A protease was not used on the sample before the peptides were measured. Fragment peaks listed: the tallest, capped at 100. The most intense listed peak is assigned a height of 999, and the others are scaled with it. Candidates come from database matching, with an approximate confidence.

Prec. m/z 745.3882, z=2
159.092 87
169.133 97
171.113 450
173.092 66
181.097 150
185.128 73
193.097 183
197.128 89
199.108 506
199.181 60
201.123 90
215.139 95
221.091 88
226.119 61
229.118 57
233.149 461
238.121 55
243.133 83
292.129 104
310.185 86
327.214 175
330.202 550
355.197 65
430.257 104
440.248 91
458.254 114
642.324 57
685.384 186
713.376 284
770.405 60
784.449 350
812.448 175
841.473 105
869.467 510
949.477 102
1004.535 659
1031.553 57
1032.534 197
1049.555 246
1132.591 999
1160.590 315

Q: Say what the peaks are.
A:
  233.149 y2
  330.202 y3
  171.113 b2
  327.214 b3
  458.254 b4
  713.376 b7
  812.448 b8
  869.467 b9
  1032.534 b10
  1160.590 b11
  215.139 y2-H2O
  310.185 b3-NH3
  440.248 b4-H2O
  430.257 a4
  685.384 a7
  784.449 a8
  841.473 a9
  1004.535 a10
  1132.591 a11
  181.097 PT-H2O internal
  193.097 GY-CO internal
  199.108 PT internal
  221.091 GY internal
  226.119 QP internal
  292.129 YQ internal
  355.197 PSAV internal

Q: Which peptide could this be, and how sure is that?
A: LGRMPSAVGYQPTL
Probability: 0.90

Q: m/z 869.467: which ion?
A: Peak at m/z 869.467, assigned b9: the first 9 residues (LGRMPSAVG), charge 1+.

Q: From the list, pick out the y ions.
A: y2 and y3.

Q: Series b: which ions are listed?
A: b2, b3, b4, b7, b8, b9, b10 and b11.

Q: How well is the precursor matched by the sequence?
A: We calculate m/z 745.3952, so the error is -9.4 ppm.